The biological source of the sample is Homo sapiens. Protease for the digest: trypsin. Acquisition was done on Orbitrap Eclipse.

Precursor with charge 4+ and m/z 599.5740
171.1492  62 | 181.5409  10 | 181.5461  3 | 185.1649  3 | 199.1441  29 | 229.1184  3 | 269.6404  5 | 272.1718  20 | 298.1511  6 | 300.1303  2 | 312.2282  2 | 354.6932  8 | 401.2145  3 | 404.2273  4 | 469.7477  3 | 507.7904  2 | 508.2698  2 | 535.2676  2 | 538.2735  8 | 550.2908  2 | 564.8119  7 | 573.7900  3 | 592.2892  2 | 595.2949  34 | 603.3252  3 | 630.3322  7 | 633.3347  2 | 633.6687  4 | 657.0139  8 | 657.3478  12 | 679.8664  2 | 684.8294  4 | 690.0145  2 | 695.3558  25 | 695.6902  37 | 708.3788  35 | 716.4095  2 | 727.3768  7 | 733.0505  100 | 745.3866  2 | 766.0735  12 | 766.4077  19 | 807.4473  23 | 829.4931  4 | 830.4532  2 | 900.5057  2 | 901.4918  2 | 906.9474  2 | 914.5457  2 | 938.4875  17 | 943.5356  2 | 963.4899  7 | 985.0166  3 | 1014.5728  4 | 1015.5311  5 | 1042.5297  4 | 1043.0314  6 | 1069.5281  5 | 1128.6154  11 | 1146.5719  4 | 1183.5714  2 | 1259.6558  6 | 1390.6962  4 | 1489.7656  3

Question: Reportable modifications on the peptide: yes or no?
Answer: No, there is none to report.

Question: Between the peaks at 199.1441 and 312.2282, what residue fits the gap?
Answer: Difference 113.0841, in line with leucine or isoleucine (L/I) (residue mass 113.0841).

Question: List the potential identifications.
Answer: VVIDAFRLINANMMVLGHEPR (confidence 99%)

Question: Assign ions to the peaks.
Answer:
171.1492: a2
199.1441: b2
229.1184: int ID
269.6404: y4²⁺
272.1718: y2
298.1511: y5²⁺
300.1303: int NAN
312.2282: b3
354.6932: y6²⁺
401.2145: y3
404.2273: y7²⁺
469.7477: y8²⁺
535.2676: y9²⁺
538.2735: y4
592.2892: y10²⁺
595.2949: y5
633.3347: y16³⁺
633.6687: y16³⁺+i
657.0139: y17³⁺
657.3478: y17³⁺+i
684.8294: y12²⁺
695.3558: y18³⁺
695.6902: y18³⁺+i
708.3788: y6
733.0505: y19³⁺
766.0735: y20³⁺
766.4077: y20³⁺+i
807.4473: y7
914.5457: b8
938.4875: y8
985.0166: y17²⁺
1042.5297: y18²⁺
1043.0314: y18²⁺+i
1069.5281: y9
1183.5714: y10

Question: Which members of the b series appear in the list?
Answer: b2, b3 and b8.

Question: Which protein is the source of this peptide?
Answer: 26S proteasome non-ATPase regulatory subunit 14 (PSMD14, O00487), residues 155 to 175.

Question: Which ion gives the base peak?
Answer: At m/z 733.0505 the ion is y19³⁺, which denotes the last 19 residues (IDAFRLINANMMVLGHEPR), charge 3+.